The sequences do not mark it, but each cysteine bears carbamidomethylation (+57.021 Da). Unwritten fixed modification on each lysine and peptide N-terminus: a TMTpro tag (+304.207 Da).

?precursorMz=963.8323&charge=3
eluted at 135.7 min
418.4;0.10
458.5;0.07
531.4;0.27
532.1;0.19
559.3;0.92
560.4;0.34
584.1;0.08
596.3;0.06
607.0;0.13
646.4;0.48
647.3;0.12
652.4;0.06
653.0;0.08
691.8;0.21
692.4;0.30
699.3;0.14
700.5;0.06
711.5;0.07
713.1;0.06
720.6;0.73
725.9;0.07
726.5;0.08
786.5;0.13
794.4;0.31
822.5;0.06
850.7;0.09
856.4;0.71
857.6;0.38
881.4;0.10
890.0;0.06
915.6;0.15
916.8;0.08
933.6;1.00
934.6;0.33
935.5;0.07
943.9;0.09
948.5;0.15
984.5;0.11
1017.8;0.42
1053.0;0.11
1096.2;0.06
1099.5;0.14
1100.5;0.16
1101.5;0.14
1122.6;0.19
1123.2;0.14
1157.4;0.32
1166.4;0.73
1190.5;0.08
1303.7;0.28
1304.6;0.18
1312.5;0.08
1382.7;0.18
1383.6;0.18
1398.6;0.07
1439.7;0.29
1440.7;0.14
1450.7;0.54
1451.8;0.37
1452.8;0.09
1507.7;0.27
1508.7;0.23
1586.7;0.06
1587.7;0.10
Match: LLPASFPCIFGPGEDQPLSPEASR
Assignment confidence: secure
Modified residues: only the fixed ones | Theoretical neutral mass: 2888.4703 Da | Mass error: +1.6 ppm | Share of listed intensity explained: 80% | Backbone bonds with an ion: 13 of 23 | From protein: 5-oxoprolinase (Oplah, Q8K010) | Residues: 401-424 | Organism: Mus musculus | Neutral mass: 2888.475 Da | Order taken from the database: L1-L2, P3-A4, P7-C8, P12-E14, P17-L18, P20-R24
Matched peaks:
418.4;0.10 <?>
458.5;0.07 <?>
531.4;0.27 <b2>
532.1;0.19 <?>
559.3;0.92 <y5>
560.4;0.34 <y5 iso1>
584.1;0.08 <?>
596.3;0.06 <?>
607.0;0.13 <?>
646.4;0.48 <y6>
647.3;0.12 <y6 iso1>
652.4;0.06 <b9++>
653.0;0.08 <?>
691.8;0.21 <y13++>
692.4;0.30 <?>
699.3;0.14 <?>
700.5;0.06 <?>
711.5;0.07 <y14-H2O++>
713.1;0.06 <?>
720.6;0.73 <y14++>
725.9;0.07 <b10++>
726.5;0.08 <?>
786.5;0.13 <b5>
794.4;0.31 <y15++>
822.5;0.06 <b13-H2O++>
850.7;0.09 <y16++>
856.4;0.71 <y8>
857.6;0.38 <y8 iso1>
881.4;0.10 <?>
890.0;0.06 <?>
915.6;0.15 <b6-H2O>
916.8;0.08 <?>
933.6;1.00 <b6>
934.6;0.33 <b6 iso1>
935.5;0.07 <?>
943.9;0.09 <?>
948.5;0.15 <?>
984.5;0.11 <y9>
1017.8;0.42 <b16++>
1053.0;0.11 <?>
1096.2;0.06 <y20++>
1099.5;0.14 <y10>
1100.5;0.16 <?>
1101.5;0.14 <?>
1122.6;0.19 <b18++ or y21-H2O++>
1123.2;0.14 <?>
1157.4;0.32 <b19-H2O++>
1166.4;0.73 <b19++>
1190.5;0.08 <b8>
1303.7;0.28 <b9>
1304.6;0.18 <b9 iso1>
1312.5;0.08 <?>
1382.7;0.18 <y13>
1383.6;0.18 <y13 iso1>
1398.6;0.07 <?>
1439.7;0.29 <y14>
1440.7;0.14 <y14 iso1>
1450.7;0.54 <b10>
1451.8;0.37 <b10 iso1>
1452.8;0.09 <?>
1507.7;0.27 <b11>
1508.7;0.23 <b11 iso1>
1586.7;0.06 <y15>
1587.7;0.10 <?>

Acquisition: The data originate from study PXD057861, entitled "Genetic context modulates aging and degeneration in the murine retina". Organism: Mus musculus. Digested with trypsin. Instrument = Orbitrap Eclipse; fragmentation = CID. Fragment tolerance: 0.5 m/z.